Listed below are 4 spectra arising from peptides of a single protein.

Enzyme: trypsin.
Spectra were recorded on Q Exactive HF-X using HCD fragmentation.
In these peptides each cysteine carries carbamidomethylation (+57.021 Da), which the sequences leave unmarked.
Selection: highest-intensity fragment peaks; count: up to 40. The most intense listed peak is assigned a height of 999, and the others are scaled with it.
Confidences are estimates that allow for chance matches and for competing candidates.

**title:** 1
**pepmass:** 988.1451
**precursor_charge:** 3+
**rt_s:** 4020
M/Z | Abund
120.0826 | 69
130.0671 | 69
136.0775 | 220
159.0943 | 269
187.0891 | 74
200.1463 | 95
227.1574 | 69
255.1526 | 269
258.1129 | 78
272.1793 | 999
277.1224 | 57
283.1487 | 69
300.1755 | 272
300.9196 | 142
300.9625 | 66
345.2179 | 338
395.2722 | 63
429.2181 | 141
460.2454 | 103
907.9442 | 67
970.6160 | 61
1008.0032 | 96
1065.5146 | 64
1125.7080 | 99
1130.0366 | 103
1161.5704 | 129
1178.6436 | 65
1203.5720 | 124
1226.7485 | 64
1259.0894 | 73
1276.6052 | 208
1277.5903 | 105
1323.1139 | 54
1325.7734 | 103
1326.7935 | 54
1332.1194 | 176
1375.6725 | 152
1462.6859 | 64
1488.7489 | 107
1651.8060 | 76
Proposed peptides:
  WIEQFEDSLYYLVDSGNEWKDPTK 0.99
Matched peaks:
120.0826  immonium F
136.0775  immonium Y
159.0943  immonium W
258.1129  internal EQ
272.1793  a2
277.1224  internal FE
300.1755  b2
345.2179  y3
429.2181  b3
460.2454  y4
907.9442  y15(2+)
1008.0032  y17(2+)
1065.5146  y18(2+)
1130.0366  y19(2+)
1161.5704  y10
1203.5720  y20(2+)
1259.0894  y21-NH3(2+)
1276.6052  y11
1323.1139  y22-H2O(2+)
1332.1194  y22(2+)
1375.6725  y12
1488.7489  y13
1651.8060  y14

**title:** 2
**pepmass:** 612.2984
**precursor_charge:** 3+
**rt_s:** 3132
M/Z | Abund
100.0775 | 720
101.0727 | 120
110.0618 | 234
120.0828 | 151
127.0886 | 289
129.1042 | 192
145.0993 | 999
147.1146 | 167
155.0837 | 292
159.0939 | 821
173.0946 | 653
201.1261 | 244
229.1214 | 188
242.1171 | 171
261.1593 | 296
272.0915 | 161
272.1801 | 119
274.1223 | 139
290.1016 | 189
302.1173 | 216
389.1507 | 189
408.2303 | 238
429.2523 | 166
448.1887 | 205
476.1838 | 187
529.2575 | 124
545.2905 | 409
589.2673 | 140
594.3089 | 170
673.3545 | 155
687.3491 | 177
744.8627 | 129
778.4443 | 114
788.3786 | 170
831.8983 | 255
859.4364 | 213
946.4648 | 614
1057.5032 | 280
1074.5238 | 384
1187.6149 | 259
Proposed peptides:
  ATSSDWLQSWQHFNK 0.99
Matched peaks:
101.0727  immonium Q
120.0828  immonium F
129.1042  y1-H2O
145.0993  a2
147.1146  y1
155.0837  b2-H2O
159.0939  immonium W
173.0946  b2
242.1171  b3-H2O
261.1593  y2
272.0915  internal SSD-H2O
274.1223  internal SW
290.1016  internal SSD
302.1173  internal DW
389.1507  internal SDW
408.2303  y3
476.1838  internal SSDW
529.2575  y8-NH3(2+)
545.2905  y4
594.3089  y9(2+)
673.3545  y5
687.3491  y10(2+)
744.8627  y11(2+)
788.3786  y12(2+)
831.8983  y13(2+)
859.4364  y6
946.4648  y7
1057.5032  y8-NH3
1074.5238  y8
1187.6149  y9

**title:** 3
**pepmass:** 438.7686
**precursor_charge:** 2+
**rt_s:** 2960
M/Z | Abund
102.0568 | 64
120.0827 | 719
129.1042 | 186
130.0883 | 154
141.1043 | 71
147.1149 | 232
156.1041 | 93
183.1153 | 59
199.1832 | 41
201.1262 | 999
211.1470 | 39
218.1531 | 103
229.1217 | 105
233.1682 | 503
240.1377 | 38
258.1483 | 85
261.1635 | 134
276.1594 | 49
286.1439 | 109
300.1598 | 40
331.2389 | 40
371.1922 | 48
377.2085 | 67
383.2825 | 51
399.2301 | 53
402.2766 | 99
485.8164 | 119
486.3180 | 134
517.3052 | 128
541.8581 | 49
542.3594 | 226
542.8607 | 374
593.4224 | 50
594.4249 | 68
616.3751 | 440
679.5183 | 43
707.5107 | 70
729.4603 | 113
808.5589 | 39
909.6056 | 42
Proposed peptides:
  FLVDALAK 0.99
Matched peaks:
120.0827  immonium F
129.1042  y1-H2O
130.0883  y1-NH3
147.1149  y1
201.1262  y2-NH3
218.1531  y2
233.1682  a2
261.1635  b2
286.1439  internal VDA
300.1598  internal DAL
331.2389  y3
399.2301  internal LVDA
402.2766  y4
517.3052  y5
616.3751  y6
729.4603  y7

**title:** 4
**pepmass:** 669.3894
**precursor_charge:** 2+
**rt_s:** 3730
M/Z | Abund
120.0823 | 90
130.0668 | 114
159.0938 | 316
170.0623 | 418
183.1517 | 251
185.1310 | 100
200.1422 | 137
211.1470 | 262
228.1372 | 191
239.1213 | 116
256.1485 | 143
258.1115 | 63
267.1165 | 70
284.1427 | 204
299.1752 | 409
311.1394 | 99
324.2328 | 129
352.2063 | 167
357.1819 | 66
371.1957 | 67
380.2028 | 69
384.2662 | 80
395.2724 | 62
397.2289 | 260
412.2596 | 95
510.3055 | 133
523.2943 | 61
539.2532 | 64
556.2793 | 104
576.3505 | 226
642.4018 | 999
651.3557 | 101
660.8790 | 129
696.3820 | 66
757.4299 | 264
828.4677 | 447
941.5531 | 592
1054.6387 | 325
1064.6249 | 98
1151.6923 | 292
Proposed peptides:
  WPILADPLSGLR 0.99
Matched peaks:
159.0938  immonium W
183.1517  internal PI-CO
185.1310  internal LA
211.1470  internal PI
256.1485  a2
284.1427  b2
324.2328  internal PIL
395.2724  internal PILA
397.2289  b3
576.3505  y11(2+)
642.4018  y6
660.8790  precursor-NH3(2+)
696.3820  b6
757.4299  y7
828.4677  y8
941.5531  y9
1054.6387  y10
1151.6923  y11

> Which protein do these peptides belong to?
2-succinyl-5-enolpyruvyl-6-hydroxy-3-cyclohexene-1-carboxylate synthase (menD, A0A7Z8CZF7, Carnobacterium divergens).

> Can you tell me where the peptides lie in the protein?
WPILADPLSGLR (248-259), WIEQFEDSLYYLVDSGNEWKDPTK (305-328), FLVDALAK (340-347), ATSSDWLQSWQHFNK (352-366).

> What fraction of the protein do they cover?
59 of the 581 residues, or 10%.